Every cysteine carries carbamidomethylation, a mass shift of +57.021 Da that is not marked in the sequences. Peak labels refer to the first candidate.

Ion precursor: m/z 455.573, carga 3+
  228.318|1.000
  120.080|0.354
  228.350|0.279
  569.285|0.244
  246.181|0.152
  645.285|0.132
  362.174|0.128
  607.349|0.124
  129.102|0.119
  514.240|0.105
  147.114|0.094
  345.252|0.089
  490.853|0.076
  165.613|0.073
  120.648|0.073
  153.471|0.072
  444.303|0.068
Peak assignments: 147.114 -> y1; 246.181 -> y2; 345.252 -> y3; 607.349 -> y5; 514.240 -> b5; 645.285 -> b6; 129.102 -> y1-H2O; 362.174 -> internal-FDV; 120.080 -> immonium F
Possible sequences: {"GGYHVMIFDVVK": 0.99}
PTMs: none; Intensity explained: 41%; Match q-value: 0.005; Precursor neutral mass: 1363.697 Da

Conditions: The sample originates from Kingella kingae PYKK081. The sample: strain: KK03; genotype: wild type; material: purified type IV pili; medium: chocolate agar. Cleavage enzyme: trypsin. Mass spectrometer used: Orbitrap Exploris 480.